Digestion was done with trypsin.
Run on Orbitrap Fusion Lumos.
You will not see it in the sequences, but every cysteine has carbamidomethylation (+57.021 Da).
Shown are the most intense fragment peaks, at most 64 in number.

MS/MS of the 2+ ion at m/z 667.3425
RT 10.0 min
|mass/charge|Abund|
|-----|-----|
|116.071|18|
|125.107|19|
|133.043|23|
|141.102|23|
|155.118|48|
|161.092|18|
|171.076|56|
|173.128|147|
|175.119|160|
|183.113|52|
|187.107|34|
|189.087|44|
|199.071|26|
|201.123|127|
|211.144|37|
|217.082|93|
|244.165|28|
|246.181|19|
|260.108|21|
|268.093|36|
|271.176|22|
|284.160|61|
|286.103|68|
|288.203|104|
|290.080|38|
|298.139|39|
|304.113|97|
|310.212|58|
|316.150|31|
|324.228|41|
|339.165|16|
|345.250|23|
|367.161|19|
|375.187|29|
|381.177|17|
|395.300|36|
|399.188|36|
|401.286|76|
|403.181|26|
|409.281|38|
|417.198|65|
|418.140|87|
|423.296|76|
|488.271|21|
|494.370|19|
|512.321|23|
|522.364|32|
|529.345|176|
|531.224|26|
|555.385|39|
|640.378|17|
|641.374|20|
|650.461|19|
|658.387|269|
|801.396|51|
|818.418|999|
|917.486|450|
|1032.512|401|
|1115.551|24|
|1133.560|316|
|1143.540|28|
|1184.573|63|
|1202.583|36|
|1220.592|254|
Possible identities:
1. LSTDVCEQILR | 99%
Modifications: only the fixed ones
Calculated mass: 1332.6708 Da
Intensity explained: 84%
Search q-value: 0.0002
Peak identities:
818.418 → y6
917.486 → y7
1032.512 → y8
1133.560 → y9
658.387 → y5
1220.592 → y10
529.345 → y4
175.119 → y1
173.128 → a2
201.123 → b2
288.203 → y2
304.113 → int. STD
217.082 → int. TD
418.140 → int. CEQ
401.286 → y3
286.103 → int. STD-H2O
417.198 → b4
284.160 → b3-H2O
171.076 → int. ST-H2O
183.113 → b2-H2O
801.396 → y6-NH3
189.087 → int. ST
298.139 → int. TDV-H2O
290.080 → int. CE
1202.583 → y10-H2O
399.188 → b4-H2O
316.150 → int. TDV
403.181 → int. STDV
531.224 → int. CEQI
199.071 → int. TD-H2O
1115.551 → y9-H2O
512.321 → y4-NH3
133.043 → C(cam) immonium
271.176 → y2-NH3
260.108 → int. VC
161.092 → int. ST-CO
640.378 → y5-H2O